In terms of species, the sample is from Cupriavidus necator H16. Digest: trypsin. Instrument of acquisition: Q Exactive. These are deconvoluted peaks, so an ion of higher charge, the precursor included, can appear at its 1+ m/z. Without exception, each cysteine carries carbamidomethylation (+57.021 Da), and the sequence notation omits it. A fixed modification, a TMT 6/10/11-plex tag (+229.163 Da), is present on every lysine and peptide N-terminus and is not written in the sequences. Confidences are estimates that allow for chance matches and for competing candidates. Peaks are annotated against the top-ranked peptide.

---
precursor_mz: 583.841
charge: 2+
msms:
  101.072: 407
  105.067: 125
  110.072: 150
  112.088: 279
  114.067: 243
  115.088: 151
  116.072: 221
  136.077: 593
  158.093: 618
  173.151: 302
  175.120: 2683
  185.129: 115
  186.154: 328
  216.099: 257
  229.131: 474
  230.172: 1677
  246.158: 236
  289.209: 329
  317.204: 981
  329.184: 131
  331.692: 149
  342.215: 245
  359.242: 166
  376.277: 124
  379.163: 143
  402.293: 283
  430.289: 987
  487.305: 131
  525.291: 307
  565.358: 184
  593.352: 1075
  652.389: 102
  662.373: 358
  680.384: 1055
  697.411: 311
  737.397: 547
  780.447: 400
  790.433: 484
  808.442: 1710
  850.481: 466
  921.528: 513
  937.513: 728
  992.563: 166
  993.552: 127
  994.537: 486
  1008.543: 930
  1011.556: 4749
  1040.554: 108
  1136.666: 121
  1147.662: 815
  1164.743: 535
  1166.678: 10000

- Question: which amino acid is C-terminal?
  R = arginine.

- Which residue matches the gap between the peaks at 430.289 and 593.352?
  The residue mass of tyrosine (Y) is 163.063, which matches the gap of 163.063.

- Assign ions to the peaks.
  175.120  y1 +R
246.158  y2 +A
359.242  y3 +L
487.305  y4 +Q
737.397  y6 +YS
850.481  y7 +I
317.204  b1 +S
430.289  b2 +I
593.352  b3 +Y
680.384  b4 +S
808.442  b5 +Q
921.528  b6 +L
992.563  b7 +A
158.093  y1-17
229.131  y2-17
342.215  y3-17
662.373  b4-18
790.433  b5-18
289.209  a1
402.293  a2
565.358  a3
652.389  a4
780.447  a5
1166.678  prec
329.184  internal-SQL
379.163  internal-YSQ
101.072  imm. Q
112.088  imm. R-17
136.077  imm. Y
230.172  intact tag

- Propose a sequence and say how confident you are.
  {"SIYSQLAR": "very strong"}

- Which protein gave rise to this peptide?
  Large ribosomal subunit protein uL4 (rplD, Q0K620), residues 112 to 119.

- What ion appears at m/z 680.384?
  It is b4 at m/z 680.384: the first 4 residues (SIYS), charge 1+.

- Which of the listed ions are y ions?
  y1, y2, y3, y4, y6 and y7.